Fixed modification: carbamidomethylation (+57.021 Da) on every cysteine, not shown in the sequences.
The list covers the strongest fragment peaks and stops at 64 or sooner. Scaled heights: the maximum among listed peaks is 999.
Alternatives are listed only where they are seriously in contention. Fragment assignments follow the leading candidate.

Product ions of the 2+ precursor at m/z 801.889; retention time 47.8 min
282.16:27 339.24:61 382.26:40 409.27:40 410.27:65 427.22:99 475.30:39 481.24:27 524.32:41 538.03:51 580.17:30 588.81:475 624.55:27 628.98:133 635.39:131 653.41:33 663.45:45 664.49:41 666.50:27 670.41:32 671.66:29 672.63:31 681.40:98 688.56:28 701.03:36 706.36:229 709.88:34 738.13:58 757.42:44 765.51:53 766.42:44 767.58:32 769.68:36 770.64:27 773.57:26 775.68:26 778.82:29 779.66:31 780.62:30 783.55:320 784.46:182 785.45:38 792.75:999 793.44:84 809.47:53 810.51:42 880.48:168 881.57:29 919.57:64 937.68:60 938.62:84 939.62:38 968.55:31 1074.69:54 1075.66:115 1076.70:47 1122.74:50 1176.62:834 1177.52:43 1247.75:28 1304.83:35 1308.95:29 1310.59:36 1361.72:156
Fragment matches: 475.30: y4, 635.39: y5 +C, 706.36: y6 +A, 919.57: y8 +NV, 1176.62: y10 +PC, 588.81: y10^2, 1247.75: y11 +A, 624.55: y11^2, 1361.72: y13 +GG, 681.40: y13^2, 427.22: b5, 524.32: b6 +P, 968.55: b10, 282.16: b3-NH3, 339.24: b4-NH3, 409.27: b5-H2O, 410.27: b5-NH3, 666.50: b7-H2O, 880.48: b9-NH3, 1310.59: b13-H2O, 792.75: precursor-H2O^2, 881.57: b9-NH3 iso1, 1177.52: y10 iso1
Assignment: QIGGAPCNVACTVQK
Confidence in the match: 99%
PTMs: only the fixed ones | Matched intensity: 62% | Cleavages seen: 8 of 14 | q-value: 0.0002 | Measured neutral mass: 1601.763 Da

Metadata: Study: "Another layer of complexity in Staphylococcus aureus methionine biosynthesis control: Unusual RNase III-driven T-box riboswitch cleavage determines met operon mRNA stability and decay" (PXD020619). Sample source (organism): Staphylococcus aureus subsp. aureus str. Newman. Enzyme: trypsin. Which fragmentation method? CID. Fragments were measured at unit resolution, so match them within 0.5 m/z.